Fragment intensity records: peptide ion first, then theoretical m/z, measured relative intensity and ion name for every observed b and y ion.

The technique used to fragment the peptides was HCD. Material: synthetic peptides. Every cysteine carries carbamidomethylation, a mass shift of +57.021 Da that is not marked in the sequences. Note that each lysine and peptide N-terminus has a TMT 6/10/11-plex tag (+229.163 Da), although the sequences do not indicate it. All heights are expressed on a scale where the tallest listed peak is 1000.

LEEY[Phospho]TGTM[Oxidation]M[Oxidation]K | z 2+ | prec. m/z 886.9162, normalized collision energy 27
1430.578   90 y9
1301.536   130 y8
1250.521   70 b8
1172.493   170 y7
1002.438   120 b6
945.417   110 b5
929.463   180 y6
844.369   330 b4
828.416   270 y5
771.394   100 y4
670.347   110 y3
601.339   380 b3
523.311   230 y2
472.297   760 b2
376.276   550 y1
343.254   1000 b1

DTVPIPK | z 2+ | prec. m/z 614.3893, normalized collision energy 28
883.581   70 y6
782.534   70 y5
755.450   310 b5
683.465   980 y4
642.366   70 b4
586.413   30 y3
545.313   1000 b3
473.328   960 y2
446.245   280 b2
376.276   30 y1
345.197   220 b1

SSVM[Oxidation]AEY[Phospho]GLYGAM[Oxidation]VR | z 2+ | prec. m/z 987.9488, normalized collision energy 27
1472.595   180 y12
1426.616   200 b10
1325.560   230 y11
1263.553   190 b9
1125.480   190 y9
882.450   140 y8
850.418   290 b6
721.375   210 b5
712.345   230 y6
650.338   510 b4
549.281   420 y5
503.303   1000 b3
492.260   110 y4
421.223   220 y3
404.234   470 b2
317.202   530 b1
274.187   270 y2
175.119   830 y1

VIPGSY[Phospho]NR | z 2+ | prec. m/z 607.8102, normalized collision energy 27
1040.502   60 b7
926.459   20 b6
886.382   200 y7
773.298   760 y6
683.429   20 b5
676.245   70 y5
596.397   20 b4
539.375   10 b3
443.695   20 y7²⁺
442.323   1000 b2
387.153   10 y6²⁺
329.239   510 b1
175.119   140 y1

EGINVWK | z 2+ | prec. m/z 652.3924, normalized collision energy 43
945.572   70 y6
928.509   30 b6
888.550   20 y5
775.466   110 y4
742.430   290 b5
661.423   140 y3
643.361   1000 b4
562.355   600 y2
529.318   420 b3
416.234   790 b2
388.237   90 y4²⁺
376.276   710 y1
359.213   610 b1

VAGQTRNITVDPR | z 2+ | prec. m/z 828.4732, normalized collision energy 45
1384.775   60 b11
1269.748   10 b10
956.547   20 b7
842.505   20 b6
686.403   30 b5
585.356   70 b4
457.297   50 b3
400.276   70 b2
329.239   100 b1
272.172   1000 y2
175.119   640 y1

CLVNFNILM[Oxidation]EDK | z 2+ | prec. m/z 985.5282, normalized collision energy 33
1594.781   44 b11
1368.703   67 y9
1254.660   44 y8
1203.676   111 b8
1107.592   44 y7
1090.592   178 b7
993.549   44 y6
977.508   511 b6
880.465   111 y5
863.465   200 b5
767.381   67 y4
716.396   289 b4
620.345   178 y3
602.353   556 b3
503.285   511 b2
491.303   222 y2
390.201   489 b1
376.276   1000 y1

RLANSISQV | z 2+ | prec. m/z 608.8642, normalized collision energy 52
884.552   61 b6
771.467   439 b5
684.435   818 b4
570.393   409 b3
499.355   182 b2
442.779   121 b6²⁺
386.271   682 b1
386.237   394 b5²⁺
342.721   1000 b4²⁺
246.145   61 y2
118.086   500 y1